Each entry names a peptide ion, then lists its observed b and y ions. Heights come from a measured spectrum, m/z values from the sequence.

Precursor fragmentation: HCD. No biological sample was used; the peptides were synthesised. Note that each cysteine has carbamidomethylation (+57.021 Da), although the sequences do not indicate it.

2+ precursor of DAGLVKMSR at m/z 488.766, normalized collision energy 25
175.119 [62] y1
187.071 [159] b2
244.093 [599] b3
262.151 [80] y2
310.681 [63] y5^2+
357.177 [471] b4
367.223 [138] y6^2+
393.191 [290] y3
395.734 [999] y7^2+
431.252 [919] y8^2+
456.245 [145] b5
521.286 [794] y4
620.355 [923] y5
715.381 [34] b7
733.439 [85] y6
790.460 [296] y7
802.413 [23] b8

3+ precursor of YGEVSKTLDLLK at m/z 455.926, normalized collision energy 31
147.113 [393] y1
187.144 [39] y3^2+
221.092 [225] b2
260.197 [183] y2
301.200 [7] y5^2+
350.135 [127] b3
351.723 [8] y6^2+
373.281 [187] y3
383.193 [5] b7^2+
415.771 [66] y7^2+
439.735 [5] b8^2+
449.203 [18] b4
459.287 [211] y8^2+
488.308 [162] y4
497.248 [22] b9^2+
508.821 [267] y9^2+
536.235 [6] b5
573.342 [123] y10^2+
601.392 [132] y5
601.853 [999] y11^2+
664.330 [10] b6
702.440 [321] y6
765.378 [15] b7
830.535 [54] y7
917.567 [231] y8
993.489 [27] b9
1016.635 [44] y9
1106.573 [10] b10

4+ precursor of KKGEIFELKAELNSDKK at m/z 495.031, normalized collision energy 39
129.102 [999] b2^2+
138.108 [8] y2^2+
147.113 [172] y1
239.137 [7] y4^2+
257.197 [59] b2
275.208 [156] y2
296.158 [10] y5^2+
314.219 [8] b3
390.235 [27] y3
425.243 [16] b11^3+
443.261 [56] b4
452.740 [10] y8^2+
473.274 [7] b8^2+
477.267 [102] y4
516.788 [38] y9^2+
556.345 [68] b5
572.840 [12] b10^2+
591.310 [83] y5
637.361 [23] b11^2+
637.851 [23] y11^2+
693.903 [7] b12^2+
703.414 [25] b6
704.394 [51] y6
711.385 [18] y12^2+
832.449 [30] y14^2+
832.456 [30] b7
833.436 [45] y7
904.473 [112] y8
945.540 [29] b8
1032.568 [16] y9
1145.652 [8] y10